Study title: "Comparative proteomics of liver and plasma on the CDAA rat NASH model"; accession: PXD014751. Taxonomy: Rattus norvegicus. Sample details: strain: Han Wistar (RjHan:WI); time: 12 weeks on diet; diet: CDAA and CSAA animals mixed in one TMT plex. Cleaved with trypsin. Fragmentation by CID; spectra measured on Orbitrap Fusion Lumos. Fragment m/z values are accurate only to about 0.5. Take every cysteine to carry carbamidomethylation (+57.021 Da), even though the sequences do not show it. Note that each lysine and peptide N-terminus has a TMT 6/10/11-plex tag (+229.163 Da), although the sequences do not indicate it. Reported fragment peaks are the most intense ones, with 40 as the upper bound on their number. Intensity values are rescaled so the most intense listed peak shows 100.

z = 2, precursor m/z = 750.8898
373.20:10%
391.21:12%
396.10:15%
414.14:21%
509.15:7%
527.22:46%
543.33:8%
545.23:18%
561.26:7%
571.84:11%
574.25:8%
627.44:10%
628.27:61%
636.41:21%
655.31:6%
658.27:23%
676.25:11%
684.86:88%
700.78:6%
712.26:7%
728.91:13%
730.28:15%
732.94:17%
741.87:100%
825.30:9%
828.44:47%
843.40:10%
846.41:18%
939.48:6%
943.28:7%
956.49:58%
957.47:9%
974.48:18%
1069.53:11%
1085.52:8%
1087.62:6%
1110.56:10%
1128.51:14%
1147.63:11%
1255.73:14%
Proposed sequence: EQAPDSVEGLLN [fairly confident, 85%]; or none of these [doubtful, 15%]
Explained intensity: 38%
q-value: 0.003
Source protein: CYFIP related Rac1 interactor A (Cyria, A6HAQ2)
Residues: 289-300
Organism: Rattus norvegicus
Termini: one end was not made by the enzyme
Annotation:
545.23	y5
846.41	y8
943.28	y9
655.31	b4
956.49	b7
1085.52	b8
1255.73	b10
527.22	y5-H2O
939.48	b7-NH3
627.44	a4 or y6-NH3
741.87	precursor-H2O++
957.47	b7 13C